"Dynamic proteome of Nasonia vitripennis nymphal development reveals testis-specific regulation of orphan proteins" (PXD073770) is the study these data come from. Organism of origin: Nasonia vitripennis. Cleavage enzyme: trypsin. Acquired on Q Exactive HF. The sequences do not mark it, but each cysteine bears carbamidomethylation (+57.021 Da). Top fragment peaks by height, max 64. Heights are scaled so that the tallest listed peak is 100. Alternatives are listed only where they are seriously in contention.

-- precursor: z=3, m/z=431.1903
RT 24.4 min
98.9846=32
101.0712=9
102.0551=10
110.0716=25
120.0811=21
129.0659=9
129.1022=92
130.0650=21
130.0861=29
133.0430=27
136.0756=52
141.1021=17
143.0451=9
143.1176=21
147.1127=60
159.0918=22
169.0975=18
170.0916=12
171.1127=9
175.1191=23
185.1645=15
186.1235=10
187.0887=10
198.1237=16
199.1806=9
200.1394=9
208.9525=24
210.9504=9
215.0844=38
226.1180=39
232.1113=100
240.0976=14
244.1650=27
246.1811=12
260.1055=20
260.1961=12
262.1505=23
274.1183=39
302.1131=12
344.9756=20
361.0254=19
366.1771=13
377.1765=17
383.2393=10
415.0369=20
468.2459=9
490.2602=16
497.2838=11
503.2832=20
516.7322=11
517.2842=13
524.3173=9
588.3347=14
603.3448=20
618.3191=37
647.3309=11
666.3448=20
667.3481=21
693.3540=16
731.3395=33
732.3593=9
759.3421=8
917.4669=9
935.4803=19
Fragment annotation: 110.0716: immonium H, 129.1022: y1-H2O, 130.0861: y1-NH3, 133.0430: a1, 147.1127: y1, 159.0918: immonium W, 232.1113: a2, 246.1811: y2, 260.1055: b2, 366.1771: y6++, 383.2393: y3, 497.2838: y4, 516.7322: y8++, 667.3481: y6-CH4SO
First choice: CVDWSM[Oxidation]NHVK
Conf.: 99%
PTMs: oxidation on M6; Molecular formula: C54H82N16O17S2; Theoretical neutral mass: 1290.5485 Da; Precursor mass error: +0.4 ppm; Cleavages seen: 6 of 9; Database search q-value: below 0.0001; Residues whose order the peaks leave open: C1-V2, D3-W4, S5-M6